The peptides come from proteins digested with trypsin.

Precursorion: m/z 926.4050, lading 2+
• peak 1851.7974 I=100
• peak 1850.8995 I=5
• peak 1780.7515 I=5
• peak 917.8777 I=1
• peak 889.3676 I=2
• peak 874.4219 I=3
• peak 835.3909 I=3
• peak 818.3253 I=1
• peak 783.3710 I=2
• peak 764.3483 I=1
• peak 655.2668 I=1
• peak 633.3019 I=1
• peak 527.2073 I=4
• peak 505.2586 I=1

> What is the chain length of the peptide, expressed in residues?
Its length is 16 residues.

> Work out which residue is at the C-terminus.
Lysine (K).

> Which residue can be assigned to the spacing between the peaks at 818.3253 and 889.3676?
The gap amounts to 71.0423; the matching residue is alanine (A) at residue mass 71.0371.

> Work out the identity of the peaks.
633.3019 y5 | 764.3483 y6 | 835.3909 y7 | 1780.7515 y15 | 527.2073 b5 | 655.2668 b6 | 818.3253 b7 | 889.3676 b8 | 917.8777 parent-NH3 2+ | 1851.7974 parent

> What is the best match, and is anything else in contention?
APNDEQYAQAMEDLEK
Conf.: confident

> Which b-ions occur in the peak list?
b5, b6, b7 and b8.

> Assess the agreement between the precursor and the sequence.
Compared with the calculated m/z (926.4069), the error amounts to -2.1 ppm.

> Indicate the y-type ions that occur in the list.
y5, y6, y7 and y15.